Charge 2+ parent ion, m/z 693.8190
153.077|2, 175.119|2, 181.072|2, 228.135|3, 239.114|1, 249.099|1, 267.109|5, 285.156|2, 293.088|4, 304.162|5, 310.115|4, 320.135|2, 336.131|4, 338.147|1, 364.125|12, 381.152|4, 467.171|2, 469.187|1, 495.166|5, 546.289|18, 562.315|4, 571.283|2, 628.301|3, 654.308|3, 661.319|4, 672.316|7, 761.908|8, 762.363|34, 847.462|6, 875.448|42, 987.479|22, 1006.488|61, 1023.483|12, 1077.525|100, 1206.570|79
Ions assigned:
153.077  a1
175.119  y1
181.072  b1
304.162  y2
310.115  b2
381.152  b3
546.289  y4
661.319  y5
762.363  y6
875.448  y7
1006.488  y8
1077.525  y9
1206.570  y10
Peptide: (carb)-HEAMITDLEER [90%]
PTMs: carbamylation on the N-terminus | Formula: C56H91N17O22S | Monoisotopic mass: 1385.6245 Da | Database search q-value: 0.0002 | From protein: Myosin-9 (MYH9, P35579) | Position in protein: 1025-1035 | Taxon: Homo sapiens | Measured neutral mass: 1385.623 Da | Residues whose order the peaks leave open: L8-E9

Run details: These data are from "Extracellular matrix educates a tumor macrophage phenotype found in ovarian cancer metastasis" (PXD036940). The sample material stems from Homo sapiens. Decellularized tissue sections; ECM enriched, solubilized in 8 M urea, reduced, alkylated, Lys-C and trypsin digested; label-free nanoUPLC-MS/MS (Orbitrap), Mascot search. Conditions of this sample: clinical group: ovarian cancer metastasis; extract: ECM enrichment, urea solubilization, trypsin digest. The protease used was trypsin. Recorded on Q Exactive.